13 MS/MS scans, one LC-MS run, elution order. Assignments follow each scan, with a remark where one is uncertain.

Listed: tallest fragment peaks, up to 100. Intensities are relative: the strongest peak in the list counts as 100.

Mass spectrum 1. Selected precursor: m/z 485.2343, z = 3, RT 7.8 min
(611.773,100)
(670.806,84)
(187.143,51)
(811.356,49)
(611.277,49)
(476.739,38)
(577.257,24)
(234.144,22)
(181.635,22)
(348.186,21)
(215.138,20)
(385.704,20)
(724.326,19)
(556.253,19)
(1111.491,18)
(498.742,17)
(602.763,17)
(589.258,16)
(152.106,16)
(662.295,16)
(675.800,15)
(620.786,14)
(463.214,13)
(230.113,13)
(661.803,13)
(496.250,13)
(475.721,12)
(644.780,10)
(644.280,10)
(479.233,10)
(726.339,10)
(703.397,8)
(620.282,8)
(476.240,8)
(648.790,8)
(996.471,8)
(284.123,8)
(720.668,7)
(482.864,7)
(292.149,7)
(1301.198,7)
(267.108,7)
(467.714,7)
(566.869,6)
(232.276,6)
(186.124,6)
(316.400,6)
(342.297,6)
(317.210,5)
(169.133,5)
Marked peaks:
* 234.144 = y2 +SK
* 348.186 = y3 +N
* 463.214 = y4 +D
* 577.257 = y5 +N
* 724.326 = y6 +F
* 811.356 = y7 +S
* 996.471 = y8 +K[+57.0215]
* 498.742 = y8++
* 1111.491 = y9 +D
* 556.253 = y9++
* 620.282 = y10++ +Q
* 670.806 = y11++ +T
* 215.138 = b2 +LT
* 496.250 = b8++
* 611.277 = y10-H2O++
* 611.773 = y10-NH3++
* 661.803 = y11-H2O++
* 662.295 = y11-NH3++
* 187.143 = a2
* 479.233 = parent-H2O+++
* 230.113 = int(TQ)
Matches:
1. LTQDK[+57.0215]SFNDNSK 0.90
Monoisotopic mass: 1452.6845 Da | Error: -2.3 ppm | Species: Saccharomyces cerevisiae | Order not shown by the fragments: S11-K12

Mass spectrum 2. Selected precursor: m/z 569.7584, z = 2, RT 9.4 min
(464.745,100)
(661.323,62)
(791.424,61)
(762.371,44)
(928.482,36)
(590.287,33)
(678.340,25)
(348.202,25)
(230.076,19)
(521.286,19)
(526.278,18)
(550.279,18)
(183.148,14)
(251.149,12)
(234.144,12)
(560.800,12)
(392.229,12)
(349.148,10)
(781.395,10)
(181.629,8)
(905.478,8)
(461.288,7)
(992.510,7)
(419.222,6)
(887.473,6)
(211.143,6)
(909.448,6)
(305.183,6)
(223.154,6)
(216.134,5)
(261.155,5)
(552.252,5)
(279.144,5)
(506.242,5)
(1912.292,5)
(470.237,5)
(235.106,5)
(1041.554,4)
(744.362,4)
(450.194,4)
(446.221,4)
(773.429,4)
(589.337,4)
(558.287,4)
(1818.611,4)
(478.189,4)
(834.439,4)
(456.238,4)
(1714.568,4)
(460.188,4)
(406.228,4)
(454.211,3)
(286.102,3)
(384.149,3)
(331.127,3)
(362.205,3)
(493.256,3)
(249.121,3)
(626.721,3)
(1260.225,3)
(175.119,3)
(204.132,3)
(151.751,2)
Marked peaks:
* 204.132 = y2 +GK
* 261.155 = y3 +G
* 362.205 = y4 +T
* 419.222 = y5 +G
* 590.287 = y7 +GN
* 661.323 = y8 +A
* 762.371 = y9 +T
* 909.448 = y10 +F
* 230.076 = b3 +GGD
* 478.189 = b5 +FT
* 744.362 = y9-H2O
* 446.221 = y10-H2O++
* 460.188 = b5-H2O
* 450.194 = a5
Matches:
1. GGDFTAGNGTGGK 0.99
Monoisotopic mass: 1137.5051 Da | Error: -2.5 ppm | Species: Saccharomyces cerevisiae | Order not shown by the fragments: G1-D3, G7-N8, G12-K13

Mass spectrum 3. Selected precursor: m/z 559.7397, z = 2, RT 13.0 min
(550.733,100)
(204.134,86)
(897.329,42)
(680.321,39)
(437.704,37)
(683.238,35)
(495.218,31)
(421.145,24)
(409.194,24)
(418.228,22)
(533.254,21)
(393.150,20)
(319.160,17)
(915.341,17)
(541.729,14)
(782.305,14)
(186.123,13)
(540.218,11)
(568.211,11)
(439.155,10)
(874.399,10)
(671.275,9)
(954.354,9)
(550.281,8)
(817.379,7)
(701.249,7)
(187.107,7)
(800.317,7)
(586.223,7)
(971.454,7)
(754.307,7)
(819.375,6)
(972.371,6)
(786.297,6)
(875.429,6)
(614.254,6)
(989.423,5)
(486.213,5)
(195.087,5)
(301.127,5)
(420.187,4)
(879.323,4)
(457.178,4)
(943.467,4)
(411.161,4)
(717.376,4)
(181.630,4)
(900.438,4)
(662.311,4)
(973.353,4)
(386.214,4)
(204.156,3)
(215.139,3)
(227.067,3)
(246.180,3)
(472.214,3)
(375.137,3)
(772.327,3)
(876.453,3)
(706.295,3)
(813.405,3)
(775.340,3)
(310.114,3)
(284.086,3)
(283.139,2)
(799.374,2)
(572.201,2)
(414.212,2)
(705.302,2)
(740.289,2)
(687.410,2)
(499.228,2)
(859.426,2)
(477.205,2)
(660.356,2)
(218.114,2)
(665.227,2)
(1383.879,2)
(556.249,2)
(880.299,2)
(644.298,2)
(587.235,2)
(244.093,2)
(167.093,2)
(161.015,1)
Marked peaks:
* 204.134 = y2 +GK
* 319.160 = y3 +D
* 418.228 = y4 +V
* 533.254 = y5 +D
* 680.321 = y6 +F
* 817.379 = y7 +H
* 409.194 = y7++
* 874.399 = y8 +G
* 437.704 = y8++
* 989.423 = y9 +N[+0.9840]
* 495.218 = y9++
* 439.155 = b4
* 586.223 = b5 +F
* 701.249 = b6 +D
* 800.317 = b7 +V
* 915.341 = b8 +D
* 972.371 = b9 +G
* 186.123 = y2-H2O
* 187.107 = y2-NH3
* 662.311 = y6-H2O
* 799.374 = y7-H2O
* 486.213 = y9-H2O++
* 227.067 = b2-H2O
* 284.086 = b3-H2O
* 421.145 = b4-H2O
* 568.211 = b5-H2O
* 683.238 = b6-H2O
* 782.305 = b7-H2O
* 897.329 = b8-H2O
* 954.354 = b9-H2O
* 411.161 = a4
* 772.327 = a7
* 550.733 = parent-H2O++
* 167.093 = int(GH-CO)
* 195.087 = int(GH)
* 310.114 = int(N[+0.9840]GH)
* 457.178 = int(N[+0.9840]GHF)
* 499.228 = int(HFDV)
Matches:
1. EN[+0.9840]GHFDVDGK 0.99
Monoisotopic mass: 1117.4676 Da | Error: -2.5 ppm | Species: Saccharomyces cerevisiae | Order not shown by the fragments: none

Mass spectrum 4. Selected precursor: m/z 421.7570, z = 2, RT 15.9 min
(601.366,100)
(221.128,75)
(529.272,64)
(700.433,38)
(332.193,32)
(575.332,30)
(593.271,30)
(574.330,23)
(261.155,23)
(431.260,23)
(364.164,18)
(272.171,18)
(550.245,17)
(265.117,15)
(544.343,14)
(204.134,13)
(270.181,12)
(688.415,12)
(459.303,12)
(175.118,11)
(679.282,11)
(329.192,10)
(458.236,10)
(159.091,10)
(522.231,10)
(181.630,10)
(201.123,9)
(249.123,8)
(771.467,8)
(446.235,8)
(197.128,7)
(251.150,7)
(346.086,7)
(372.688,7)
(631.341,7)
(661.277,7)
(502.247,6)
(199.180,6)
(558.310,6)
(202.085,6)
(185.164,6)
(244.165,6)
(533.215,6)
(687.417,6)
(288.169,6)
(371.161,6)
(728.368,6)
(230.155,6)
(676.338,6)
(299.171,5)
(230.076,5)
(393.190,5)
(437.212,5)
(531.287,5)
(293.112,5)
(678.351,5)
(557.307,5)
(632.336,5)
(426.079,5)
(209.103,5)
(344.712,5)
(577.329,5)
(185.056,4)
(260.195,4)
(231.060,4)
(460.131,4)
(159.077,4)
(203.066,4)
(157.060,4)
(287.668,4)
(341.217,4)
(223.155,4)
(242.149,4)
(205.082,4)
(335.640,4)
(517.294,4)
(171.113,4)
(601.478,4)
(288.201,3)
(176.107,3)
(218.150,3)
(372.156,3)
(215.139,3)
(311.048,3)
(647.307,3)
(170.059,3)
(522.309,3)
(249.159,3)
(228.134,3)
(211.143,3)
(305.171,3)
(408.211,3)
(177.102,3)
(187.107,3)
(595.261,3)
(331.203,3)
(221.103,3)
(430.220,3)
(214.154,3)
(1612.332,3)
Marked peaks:
* 204.134 = y2 +GK
* 261.155 = y3 +G
* 332.193 = y4 +A
* 431.260 = y5 +V
* 544.343 = y6 +L
* 601.366 = y7 +G
* 700.433 = y8 +V
* 771.467 = y9 +A
* 242.149 = b3 +AAV
* 299.171 = b4 +G
* 187.107 = y2-NH3
* 214.154 = a3
* 228.134 = int(AVG)
* 270.181 = int(VGL)
* 341.217 = int(AVGL)
Matches:
1. AAVGLVAGGK 0.99
Monoisotopic mass: 841.5022 Da | Error: -3.2 ppm | Species: Saccharomyces cerevisiae | Order not shown by the fragments: G9-K10

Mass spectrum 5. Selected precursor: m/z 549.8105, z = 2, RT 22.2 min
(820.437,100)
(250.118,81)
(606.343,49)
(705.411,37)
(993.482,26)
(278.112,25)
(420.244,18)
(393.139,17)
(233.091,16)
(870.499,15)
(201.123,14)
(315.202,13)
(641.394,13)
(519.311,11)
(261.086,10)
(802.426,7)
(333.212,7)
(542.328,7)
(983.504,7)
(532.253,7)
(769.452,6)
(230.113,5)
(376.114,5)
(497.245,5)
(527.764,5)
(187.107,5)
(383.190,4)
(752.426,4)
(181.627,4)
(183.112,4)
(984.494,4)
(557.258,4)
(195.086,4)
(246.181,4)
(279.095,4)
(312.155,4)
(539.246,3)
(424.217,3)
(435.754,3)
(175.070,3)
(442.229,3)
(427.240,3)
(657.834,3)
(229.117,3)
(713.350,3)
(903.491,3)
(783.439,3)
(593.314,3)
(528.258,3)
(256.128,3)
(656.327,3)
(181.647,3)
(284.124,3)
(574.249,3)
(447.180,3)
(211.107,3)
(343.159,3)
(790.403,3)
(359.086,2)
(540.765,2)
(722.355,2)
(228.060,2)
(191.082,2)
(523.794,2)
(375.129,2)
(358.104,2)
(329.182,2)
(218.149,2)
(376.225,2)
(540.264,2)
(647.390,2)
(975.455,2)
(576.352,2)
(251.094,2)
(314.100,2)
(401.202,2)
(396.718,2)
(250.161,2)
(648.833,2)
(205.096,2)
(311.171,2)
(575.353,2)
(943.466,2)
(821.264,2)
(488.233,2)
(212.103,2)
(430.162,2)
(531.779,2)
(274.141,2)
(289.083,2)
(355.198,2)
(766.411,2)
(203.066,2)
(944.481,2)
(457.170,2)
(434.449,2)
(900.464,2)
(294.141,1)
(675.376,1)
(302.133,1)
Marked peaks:
* 218.149 = y2 +AK
* 315.202 = y3 +P
* 542.328 = y5 +NL
* 641.394 = y6 +V
* 769.452 = y7 +Q
* 870.499 = y8 +T
* 435.754 = y8++
* 229.117 = b2 +EV
* 752.426 = y7-NH3
* 427.240 = y8-NH3++
* 211.107 = b2-H2O
* 312.155 = b3-H2O
* 540.264 = b5-NH3
* 766.411 = b7-H2O
* 201.123 = a2
Matches:
1. EVTQVNLPAK 0.90
Monoisotopic mass: 1097.6081 Da | Error: -1.5 ppm | Species: Saccharomyces cerevisiae | Order not shown by the fragments: E1-V2, N6-L7, A9-K10

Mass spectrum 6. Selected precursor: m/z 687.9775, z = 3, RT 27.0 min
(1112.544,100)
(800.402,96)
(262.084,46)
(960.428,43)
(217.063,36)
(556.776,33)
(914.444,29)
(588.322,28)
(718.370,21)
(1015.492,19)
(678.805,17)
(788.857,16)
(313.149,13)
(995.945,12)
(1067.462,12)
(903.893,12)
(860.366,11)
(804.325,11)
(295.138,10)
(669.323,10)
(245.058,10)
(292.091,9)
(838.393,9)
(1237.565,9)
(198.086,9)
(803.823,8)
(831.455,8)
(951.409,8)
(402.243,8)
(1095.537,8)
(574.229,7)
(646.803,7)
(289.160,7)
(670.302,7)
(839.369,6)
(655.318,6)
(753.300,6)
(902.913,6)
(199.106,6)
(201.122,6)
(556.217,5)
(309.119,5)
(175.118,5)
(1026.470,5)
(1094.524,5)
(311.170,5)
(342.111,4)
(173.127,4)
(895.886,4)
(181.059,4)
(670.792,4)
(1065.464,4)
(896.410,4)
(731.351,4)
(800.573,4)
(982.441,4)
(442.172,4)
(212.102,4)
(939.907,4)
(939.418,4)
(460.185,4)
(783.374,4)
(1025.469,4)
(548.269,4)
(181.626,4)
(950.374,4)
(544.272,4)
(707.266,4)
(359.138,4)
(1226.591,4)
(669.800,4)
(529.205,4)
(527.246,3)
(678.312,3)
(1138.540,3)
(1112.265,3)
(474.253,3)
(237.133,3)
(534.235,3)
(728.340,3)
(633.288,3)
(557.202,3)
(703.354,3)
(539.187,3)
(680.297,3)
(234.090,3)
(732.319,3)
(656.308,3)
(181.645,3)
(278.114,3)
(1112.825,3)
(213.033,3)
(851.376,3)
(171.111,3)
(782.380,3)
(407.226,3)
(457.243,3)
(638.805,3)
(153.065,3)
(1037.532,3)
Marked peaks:
* 175.118 = y1 +R
* 289.160 = y2 +N
* 402.243 = y3 +I
* 588.322 = y4 +W
* 703.354 = y5 +D
* 800.402 = y6 +P
* 914.444 = y7 +N
* 1015.492 = y8 +T
* 1112.544 = y9 +P
* 556.776 = y9++
* 1226.591 = y10 +N
* 680.297 = b11++
* 783.374 = y6-NH3
* 1094.524 = y9-H2O
* 295.138 = int(NPT-H2O)
* 313.149 = int(NPT)
Matches:
1. WSQM[+15.9949]RMNPTNPDWINR 0.55
2. WSQMRM[+15.9949]NPTNPDWINR 0.35
Positional isomers that this scan does not fully resolve.
Species: Saccharomyces cerevisiae

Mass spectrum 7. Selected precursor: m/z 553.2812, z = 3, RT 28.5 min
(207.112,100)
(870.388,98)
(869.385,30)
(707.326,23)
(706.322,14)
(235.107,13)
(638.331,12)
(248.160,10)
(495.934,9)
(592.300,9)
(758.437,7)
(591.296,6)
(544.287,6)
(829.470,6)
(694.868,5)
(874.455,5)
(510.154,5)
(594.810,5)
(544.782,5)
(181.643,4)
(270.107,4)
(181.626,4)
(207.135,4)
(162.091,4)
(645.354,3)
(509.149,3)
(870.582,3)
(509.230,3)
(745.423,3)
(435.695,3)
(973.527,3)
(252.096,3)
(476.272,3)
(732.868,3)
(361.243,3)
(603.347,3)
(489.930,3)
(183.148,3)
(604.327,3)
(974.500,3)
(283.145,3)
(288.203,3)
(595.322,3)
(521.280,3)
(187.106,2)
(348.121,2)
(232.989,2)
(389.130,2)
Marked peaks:
* 874.455 = y7
* 973.527 = y8 +V
* 544.287 = y9++ +N
* 594.810 = y10++ +T
* 638.331 = y11++ +S
* 694.868 = y12++ +L
* 495.934 = y13+++ +P
* 270.107 = b3 +DGP
* 252.096 = b3-H2O
Matches:
1. DGPLSTNVEAK[+57.0215]LNDK 0.30
2. DGPLSTNVEAKLNDK[+57.0215] 0.05
Positional isomers that this scan does not fully resolve.

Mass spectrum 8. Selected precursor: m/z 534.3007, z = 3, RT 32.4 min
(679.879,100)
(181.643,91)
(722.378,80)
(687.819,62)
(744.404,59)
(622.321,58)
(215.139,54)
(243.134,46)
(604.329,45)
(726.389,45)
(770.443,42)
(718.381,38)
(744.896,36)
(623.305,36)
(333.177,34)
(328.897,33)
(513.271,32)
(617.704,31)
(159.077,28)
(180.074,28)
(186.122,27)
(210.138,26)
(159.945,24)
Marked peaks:
* 333.177 = y3 +ADK
* 604.329 = y6 +ASL
* 718.381 = y7 +N
* 679.879 = y12++
* 744.404 = y13++ +E
* 243.134 = b2 +IE
* 770.443 = b6
* 215.139 = a2
Matches:
1. IETLK[+57.0215]QLNASLADK 0.35

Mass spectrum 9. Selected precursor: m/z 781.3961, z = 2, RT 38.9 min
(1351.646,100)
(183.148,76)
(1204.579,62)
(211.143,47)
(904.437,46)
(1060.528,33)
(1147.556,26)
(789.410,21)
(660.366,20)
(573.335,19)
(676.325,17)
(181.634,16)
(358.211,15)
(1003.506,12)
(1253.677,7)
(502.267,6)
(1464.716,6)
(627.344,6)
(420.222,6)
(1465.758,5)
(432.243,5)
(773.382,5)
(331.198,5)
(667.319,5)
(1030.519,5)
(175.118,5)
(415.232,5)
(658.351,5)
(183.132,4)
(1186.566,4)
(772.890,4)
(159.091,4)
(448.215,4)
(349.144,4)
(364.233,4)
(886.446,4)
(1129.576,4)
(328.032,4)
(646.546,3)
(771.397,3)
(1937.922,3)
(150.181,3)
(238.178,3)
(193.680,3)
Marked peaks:
* 175.118 = y1 +R
* 573.335 = y5
* 660.366 = y6 +S
* 789.410 = y7 +E
* 904.437 = y8 +D
* 1003.506 = y9 +V
* 1060.528 = y10 +G
* 1147.556 = y11 +S
* 1204.579 = y12 +G
* 1351.646 = y13 +F
* 676.325 = y13++
* 1464.716 = y14 +I
* 211.143 = b2 +PI
* 358.211 = b3 +F
* 415.232 = b4 +G
* 502.267 = b5 +S
* 658.351 = b7 +GV
* 773.382 = b8 +D
* 771.397 = y7-H2O
* 1186.566 = y12-H2O
* 667.319 = y13-H2O++
* 183.148 = a2
* 772.890 = parent-NH3++
Matches:
1. PIFGSGVDESPSTLR 0.99
Monoisotopic mass: 1560.7784 Da | Error: -0.5 ppm | Species: Saccharomyces cerevisiae | Order not shown by the fragments: P11-L14

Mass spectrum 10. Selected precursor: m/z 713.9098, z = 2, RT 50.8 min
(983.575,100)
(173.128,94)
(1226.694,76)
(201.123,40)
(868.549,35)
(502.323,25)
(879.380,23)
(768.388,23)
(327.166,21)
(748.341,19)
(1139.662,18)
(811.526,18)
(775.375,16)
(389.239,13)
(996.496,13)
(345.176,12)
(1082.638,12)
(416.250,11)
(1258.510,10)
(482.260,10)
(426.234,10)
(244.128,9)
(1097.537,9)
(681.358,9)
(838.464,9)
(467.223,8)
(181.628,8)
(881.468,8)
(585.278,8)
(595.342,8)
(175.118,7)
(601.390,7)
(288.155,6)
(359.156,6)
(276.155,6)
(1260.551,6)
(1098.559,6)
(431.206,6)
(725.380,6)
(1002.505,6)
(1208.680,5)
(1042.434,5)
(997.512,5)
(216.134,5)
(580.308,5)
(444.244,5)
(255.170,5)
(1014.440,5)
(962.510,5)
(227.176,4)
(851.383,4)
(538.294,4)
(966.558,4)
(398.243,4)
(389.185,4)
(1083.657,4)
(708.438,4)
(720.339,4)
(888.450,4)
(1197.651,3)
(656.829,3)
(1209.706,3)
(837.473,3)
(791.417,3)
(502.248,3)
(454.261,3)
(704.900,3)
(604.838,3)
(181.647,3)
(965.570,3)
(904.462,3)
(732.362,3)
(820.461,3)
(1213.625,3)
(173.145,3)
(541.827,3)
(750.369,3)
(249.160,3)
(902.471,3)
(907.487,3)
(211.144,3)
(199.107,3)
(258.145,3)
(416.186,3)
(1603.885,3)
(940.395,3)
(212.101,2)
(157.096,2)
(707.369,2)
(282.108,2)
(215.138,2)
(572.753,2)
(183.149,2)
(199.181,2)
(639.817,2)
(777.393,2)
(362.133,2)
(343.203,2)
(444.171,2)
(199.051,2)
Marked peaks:
* 389.239 = y4
* 502.323 = y5 +L
* 601.390 = y6 +V
* 983.575 = y10
* 1082.638 = y11 +V
* 345.176 = b4
* 444.244 = b5 +V
* 1208.680 = b13
* 201.123 = y2-H2O
* 965.570 = y10-H2O
* 327.166 = b4-H2O
* 426.234 = b5-H2O
* 907.487 = b10-H2O
* 416.250 = a5
* 704.900 = parent-H2O++
* 258.145 = int(SGL)
* 482.260 = int(PDAVV)
* 595.342 = int(PDAVVL)
Matches:
1. SSGLVPDAVVLVATV 0.90
Monoisotopic mass: 1425.8079 Da | Error: -2.0 ppm | Species: Saccharomyces cerevisiae | Order not shown by the fragments: S1-L4, P6-V9, V12-A13, T14-V15

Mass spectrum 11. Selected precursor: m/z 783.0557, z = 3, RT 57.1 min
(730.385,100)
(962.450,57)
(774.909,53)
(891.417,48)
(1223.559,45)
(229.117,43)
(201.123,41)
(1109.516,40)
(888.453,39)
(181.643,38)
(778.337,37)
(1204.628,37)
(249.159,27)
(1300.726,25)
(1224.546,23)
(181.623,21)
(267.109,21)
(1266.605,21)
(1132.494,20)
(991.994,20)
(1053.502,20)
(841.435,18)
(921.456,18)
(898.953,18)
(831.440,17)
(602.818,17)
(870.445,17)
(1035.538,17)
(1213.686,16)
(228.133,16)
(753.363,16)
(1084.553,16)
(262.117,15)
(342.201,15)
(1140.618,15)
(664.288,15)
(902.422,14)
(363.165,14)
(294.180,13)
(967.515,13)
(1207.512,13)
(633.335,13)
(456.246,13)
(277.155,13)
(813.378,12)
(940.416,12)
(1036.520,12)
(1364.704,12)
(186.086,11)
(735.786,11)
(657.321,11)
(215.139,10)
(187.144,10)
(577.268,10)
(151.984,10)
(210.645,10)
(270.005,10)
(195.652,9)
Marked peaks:
* 294.180 = y2 +FK
* 633.335 = y5 +PQN
* 730.385 = y6 +P
* 831.440 = y7 +T
* 888.453 = y8 +G
* 277.155 = b2 +YL
* 753.363 = b6
* 1132.494 = b9 +YTD
* 870.445 = y8-H2O
* 249.159 = a2
* 363.165 = int(AQY)
Matches:
1. YLNAQYYTDITLGTPPQNFK 0.90
Monoisotopic mass: 2346.1532 Da | Error: -3.4 ppm | Species: Saccharomyces cerevisiae | Order not shown by the fragments: Y1-L2, N3-Y6, Y7-D9, I10-L12, P16-N18, F19-K20

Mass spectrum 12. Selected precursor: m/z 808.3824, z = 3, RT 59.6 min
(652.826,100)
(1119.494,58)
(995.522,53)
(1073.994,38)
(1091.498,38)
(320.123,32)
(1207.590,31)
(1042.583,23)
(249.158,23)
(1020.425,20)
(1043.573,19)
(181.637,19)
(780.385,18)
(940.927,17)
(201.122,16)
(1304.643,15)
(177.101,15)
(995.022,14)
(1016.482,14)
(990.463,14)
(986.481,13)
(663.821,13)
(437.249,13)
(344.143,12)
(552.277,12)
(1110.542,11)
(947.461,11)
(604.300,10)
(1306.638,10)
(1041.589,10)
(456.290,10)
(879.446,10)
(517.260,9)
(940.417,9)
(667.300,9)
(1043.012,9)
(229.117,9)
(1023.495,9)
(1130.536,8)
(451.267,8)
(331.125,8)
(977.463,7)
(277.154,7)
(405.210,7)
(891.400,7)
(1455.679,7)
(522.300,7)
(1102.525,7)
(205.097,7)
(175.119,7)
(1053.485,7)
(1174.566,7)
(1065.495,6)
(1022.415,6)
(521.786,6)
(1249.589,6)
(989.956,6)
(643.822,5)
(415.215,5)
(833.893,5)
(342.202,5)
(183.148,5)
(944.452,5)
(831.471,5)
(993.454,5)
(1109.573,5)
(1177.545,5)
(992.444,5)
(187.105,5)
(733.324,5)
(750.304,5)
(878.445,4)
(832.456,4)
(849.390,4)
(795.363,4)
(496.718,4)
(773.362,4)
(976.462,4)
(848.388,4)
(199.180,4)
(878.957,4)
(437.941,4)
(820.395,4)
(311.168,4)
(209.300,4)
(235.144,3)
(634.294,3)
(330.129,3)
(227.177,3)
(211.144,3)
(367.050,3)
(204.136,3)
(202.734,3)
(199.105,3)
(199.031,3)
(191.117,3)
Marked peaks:
* 175.119 = y1 +R
* 437.249 = y3 +YV
* 552.277 = y4 +D
* 667.300 = y5 +D
* 780.385 = y6 +I
* 879.446 = y7 +V
* 1110.542 = y10 +SGS
* 1207.590 = y11 +P
* 604.300 = y11++
* 1304.643 = y12 +P
* 652.826 = y12++
* 944.452 = y17++
* 1016.482 = y19++ +GS
* 1073.994 = y20++ +D
* 1130.536 = y21++ +L
* 277.154 = b2 +YL
* 1020.425 = b9
* 1119.494 = b10 +V
* 643.822 = y12-H2O++
* 249.158 = a2
* 1091.498 = a10
* 187.105 = int(SV)
* 201.122 = int(LD-CO)
* 229.117 = int(LD)
* 344.143 = int(IDD)
* 415.215 = int(SVID)
Matches:
1. YLDGSGELYVPPSGSVIDDYVR + a sodium ion in place of a proton (+21.982 Da) (site open) 0.90
Species: Saccharomyces cerevisiae

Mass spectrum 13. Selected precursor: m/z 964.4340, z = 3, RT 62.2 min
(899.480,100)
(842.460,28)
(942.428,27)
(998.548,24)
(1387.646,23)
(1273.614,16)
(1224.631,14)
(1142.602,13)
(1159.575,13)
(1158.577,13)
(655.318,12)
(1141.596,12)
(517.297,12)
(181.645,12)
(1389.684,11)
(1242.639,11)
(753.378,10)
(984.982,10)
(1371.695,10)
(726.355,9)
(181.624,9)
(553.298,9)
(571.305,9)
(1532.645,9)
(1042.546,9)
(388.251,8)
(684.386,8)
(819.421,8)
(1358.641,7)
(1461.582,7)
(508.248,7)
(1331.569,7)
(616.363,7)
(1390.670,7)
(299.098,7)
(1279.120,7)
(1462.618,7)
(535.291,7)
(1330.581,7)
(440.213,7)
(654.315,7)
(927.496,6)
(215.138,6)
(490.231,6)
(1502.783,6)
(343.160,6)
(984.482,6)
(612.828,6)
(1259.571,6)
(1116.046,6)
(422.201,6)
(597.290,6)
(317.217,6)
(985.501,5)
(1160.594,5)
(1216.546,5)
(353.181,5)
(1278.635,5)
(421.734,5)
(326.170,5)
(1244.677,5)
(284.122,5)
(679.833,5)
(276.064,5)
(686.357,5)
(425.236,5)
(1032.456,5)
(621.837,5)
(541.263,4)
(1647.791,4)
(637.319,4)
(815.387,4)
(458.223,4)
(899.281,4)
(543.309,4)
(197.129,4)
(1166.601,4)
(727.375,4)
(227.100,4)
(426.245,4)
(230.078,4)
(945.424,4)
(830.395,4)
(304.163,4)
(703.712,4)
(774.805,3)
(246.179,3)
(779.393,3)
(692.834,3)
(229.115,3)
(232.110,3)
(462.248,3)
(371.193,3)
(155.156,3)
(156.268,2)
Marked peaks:
* 304.163 = y2 +ER
* 508.248 = y4 +GF
* 655.318 = y5 +F
* 726.355 = y6 +A
* 942.428 = y8 +SE
* 1330.581 = y11 +DC[+57.0215]I
* 1532.645 = y13 +AM
* 830.395 = b8
* 945.424 = b9 +D
* 1032.456 = b10 +S
* 1259.571 = b12 +LN
* 1358.641 = b13 +V
* 679.833 = b13++
* 637.319 = y5-H2O
* 343.160 = b6-NH3++
Matches:
1. KEISEDGADSLNVAMDC[+57.0215]ISEAFGFER as its M+1 isotope 0.90
Monoisotopic mass: 2889.2797 Da | Species: Saccharomyces cerevisiae | Order not shown by the fragments: K1-A8, L11-N12, A14-M15, D16-I18, S19-E20, G23-F24, E25-R26

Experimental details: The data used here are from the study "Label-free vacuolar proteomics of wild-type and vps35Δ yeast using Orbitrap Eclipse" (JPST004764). The specimen is from Saccharomyces cerevisiae. Conditions of this sample: strain: BY4741; material: isolated vacuoles; genotype: vps35 deletion; time: stationary phase. Enzyme: trypsin. Fragmentation by HCD; spectra measured on Orbitrap Eclipse.